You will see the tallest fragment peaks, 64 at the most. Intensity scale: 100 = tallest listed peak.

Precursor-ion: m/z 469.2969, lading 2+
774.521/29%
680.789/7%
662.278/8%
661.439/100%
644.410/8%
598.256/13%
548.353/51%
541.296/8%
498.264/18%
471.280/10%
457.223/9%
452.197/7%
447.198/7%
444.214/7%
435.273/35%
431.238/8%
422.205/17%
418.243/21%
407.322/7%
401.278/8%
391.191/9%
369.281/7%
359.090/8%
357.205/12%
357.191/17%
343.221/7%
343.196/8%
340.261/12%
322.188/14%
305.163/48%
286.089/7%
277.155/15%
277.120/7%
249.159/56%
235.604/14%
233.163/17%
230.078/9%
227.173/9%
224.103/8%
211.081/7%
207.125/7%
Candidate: YLLILFR
Chance of being right: 0.99
Monoisotopic mass: 936.5797 Da
Error: -0.5 ppm
Intensity explained: 58%
Bonds covered: 5 of 6
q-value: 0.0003
Annotated peaks:
322.188,y2+
435.273,y3+
548.353,y4+
661.439,y5+
774.521,y6+
277.155,b2+
305.163,y2-NH3+
418.243,y3-NH3+
644.410,y5-NH3+
249.159,a2+
340.261,LLI internal

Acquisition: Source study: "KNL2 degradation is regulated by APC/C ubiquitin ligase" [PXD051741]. The sample was prepared from Arabidopsis thaliana. Recorded for this sample: extract: IgG bead affinity purification, in-gel tryptic digest. The proteins had been digested by trypsin. Mass spectrometer used: maXis.